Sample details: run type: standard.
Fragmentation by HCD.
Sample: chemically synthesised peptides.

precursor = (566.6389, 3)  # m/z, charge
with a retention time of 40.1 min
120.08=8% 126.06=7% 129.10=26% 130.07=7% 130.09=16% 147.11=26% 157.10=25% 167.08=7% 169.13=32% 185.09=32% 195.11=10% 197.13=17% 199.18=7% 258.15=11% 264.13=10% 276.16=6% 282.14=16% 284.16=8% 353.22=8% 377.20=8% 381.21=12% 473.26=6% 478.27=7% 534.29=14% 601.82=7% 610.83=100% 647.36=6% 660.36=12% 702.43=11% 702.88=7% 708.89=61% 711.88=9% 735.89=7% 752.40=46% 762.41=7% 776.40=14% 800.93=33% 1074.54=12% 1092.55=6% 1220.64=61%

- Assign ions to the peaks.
  147.11 is y(1), 276.16 is y(2), 377.20 is y(3), 1220.64 is y(10), 610.83 is y(10)^2, 660.36 is y(11)^2, 708.89 is y(12)^2, 752.40 is y(13)^2, 800.93 is y(14)^2, 534.29 is y(14)^3, 195.11 is b(2), 282.14 is b(3), 478.27 is b(5), 711.88 is b(13)^2, 776.40 is b(14)^2, 129.10 is y(1)-H2O, 130.09 is y(1)-NH3, 258.15 is y(2)-H2O, 601.82 is y(10)-H2O^2, 264.13 is b(3)-H2O, 702.88 is b(13)-H2O^2, 157.10 is PS-CO internal, 167.08 is PS-H2O internal, 169.13 is PV-CO internal, 185.09 is PS internal, 197.13 is PV internal, 284.16 is SPV internal, 381.21 is PSPV internal, 120.08 is imm F

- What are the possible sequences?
  PPSPVPSFRVAWTEK
Confidence: almost certain